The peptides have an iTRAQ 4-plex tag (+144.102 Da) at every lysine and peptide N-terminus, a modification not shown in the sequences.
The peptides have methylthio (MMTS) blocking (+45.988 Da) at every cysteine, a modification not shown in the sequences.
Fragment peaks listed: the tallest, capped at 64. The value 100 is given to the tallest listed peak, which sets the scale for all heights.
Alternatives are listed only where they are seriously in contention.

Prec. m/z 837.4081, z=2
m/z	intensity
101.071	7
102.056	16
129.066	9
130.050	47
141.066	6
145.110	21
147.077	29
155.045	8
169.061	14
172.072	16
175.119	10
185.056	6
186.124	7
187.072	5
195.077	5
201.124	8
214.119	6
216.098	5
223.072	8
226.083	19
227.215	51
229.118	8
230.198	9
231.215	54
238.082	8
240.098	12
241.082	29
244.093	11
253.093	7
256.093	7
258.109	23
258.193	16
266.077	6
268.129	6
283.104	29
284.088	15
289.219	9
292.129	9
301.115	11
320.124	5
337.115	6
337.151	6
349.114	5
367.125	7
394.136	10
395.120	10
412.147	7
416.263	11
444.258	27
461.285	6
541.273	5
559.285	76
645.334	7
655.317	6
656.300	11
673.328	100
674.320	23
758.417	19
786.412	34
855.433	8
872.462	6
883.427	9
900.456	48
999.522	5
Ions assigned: y1 147.077, b1 258.193, b3 444.258, b4 559.285, b5 673.328, b6 786.412, b7 900.456, b8 999.522, y1-18 129.066, y1-17 130.050, y2-18 258.109, b4-18 541.273, b5-18 655.317, b5-17 656.300, b7-17 883.427, a1 230.198, a3 416.263, a5 645.334, a6 758.417, a7 872.462, int. GE-18 169.061, int. GN 172.072, int. NV-28 186.124, int. GE 187.072, int. VE-28 201.124, int. NV 214.119, int. NE-28 216.098, int. NE-18 226.083, int. VE 229.118, int. NE 244.093, int. EGN-18 283.104, int. EGN 301.115, immonium Q 101.071, immonium E 102.056, intact tag 145.110
Candidates, best first:
1. LGEDNINVVEGNEQ | secure, 99%
Modified residues: only the fixed ones
Elemental formula: C66[13C]3H112N19[15N]O28
Calculated mass: 1672.8026 Da
Explained intensity: 66%
Backbone bonds with an ion: 8 of 13
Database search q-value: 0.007
From protein: Serine protease 1 (PRSS1, P00760)
Protein positions: 73-86
Specificity: one end was not made by the enzyme
Order not fixed by the main ion series: G2-E3, V9-E13

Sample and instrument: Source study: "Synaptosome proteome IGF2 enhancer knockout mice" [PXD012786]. The biological source of the sample is Mus musculus. An enhancer in the IGF2 locus found hypomethylated in neurons of people with major psychosis was deleted in mice to test its role in dopamine function. Striatal synaptosomes from wild-type and Igf2 enhancer knockout mice (two pools of three mice per genotype) were compared by iTRAQ 4-plex quantitative proteomics. Recorded for this sample: strain: 129S1 background; material: striatal synaptosomes; itraq channels: wild type and Igf2 enhancer knockout striatum pools. The enzyme used for digestion was trypsin. Spectra from Q Exactive.